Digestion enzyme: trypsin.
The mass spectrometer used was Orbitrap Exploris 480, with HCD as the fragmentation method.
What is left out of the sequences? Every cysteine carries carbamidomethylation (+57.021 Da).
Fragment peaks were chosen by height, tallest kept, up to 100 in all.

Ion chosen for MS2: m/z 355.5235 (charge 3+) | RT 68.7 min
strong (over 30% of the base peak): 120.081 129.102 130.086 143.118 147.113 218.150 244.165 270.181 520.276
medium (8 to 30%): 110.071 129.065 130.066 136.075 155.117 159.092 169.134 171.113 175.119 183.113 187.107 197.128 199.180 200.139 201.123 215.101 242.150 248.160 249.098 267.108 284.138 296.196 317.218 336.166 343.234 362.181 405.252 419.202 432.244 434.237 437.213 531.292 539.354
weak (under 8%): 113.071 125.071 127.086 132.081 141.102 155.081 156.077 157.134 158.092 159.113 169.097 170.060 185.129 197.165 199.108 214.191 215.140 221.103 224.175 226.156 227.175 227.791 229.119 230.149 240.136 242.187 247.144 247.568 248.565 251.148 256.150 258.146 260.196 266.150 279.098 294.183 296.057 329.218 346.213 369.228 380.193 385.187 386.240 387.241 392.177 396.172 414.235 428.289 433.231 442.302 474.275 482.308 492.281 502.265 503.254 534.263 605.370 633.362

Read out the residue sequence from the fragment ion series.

The precursor ion at m/z 355.5235 carries charge 3+, so its neutral mass is 1063.549 Da.

y ladder, starting at 19.018 for water plus a proton, read from the C-terminus:
y1 147.113: +128.095 = K
y2 248.160: +101.047 = T
y3 434.237: +186.077 = W
y4 531.292: +97.055 = P
From the last y ion to the whole peptide (MH+): 533.26 = a gap of unknown composition

From the N-terminus, the b series, with one proton (1.007) as its origin:
b2 267.108: +266.101 = possibly E + H
b3 380.193: +113.085 = L/I
b4 437.213: +57.020 = G
b5 534.263: +97.050 = P

Result: [266.101 Da]LGPPWTK, incomplete where a mass is shown. I and L are not distinguished.

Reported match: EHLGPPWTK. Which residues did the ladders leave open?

266.101 Da is EH, whose residues add up to 266.102.
Its calculated mass is 1063.545 Da, and the precursor gives 1063.549.

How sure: secure
Explained peaks: y1-H2O = 129.102, y1 = 147.113, y1-NH3 = 130.086, b4 = 437.213, imm. H = 110.071, y4 = 531.292, b2-H2O = 249.098, b2 = 267.108, y2 = 248.160, y3 = 434.237, b4-H2O = 419.202, imm. W = 159.092, b3-H2O = 362.181, b3 = 380.193, int. PWT = 385.187, y2-H2O = 230.149, b5 = 534.263, y4^2+ = 266.150
Probably mixed in: KLYDIDVAK (3+), giving y2 = 218.150, b2 = 242.187, y3 = 317.218, b3 = 405.252, y4 = 432.244, b4 = 520.276, b5 = 633.362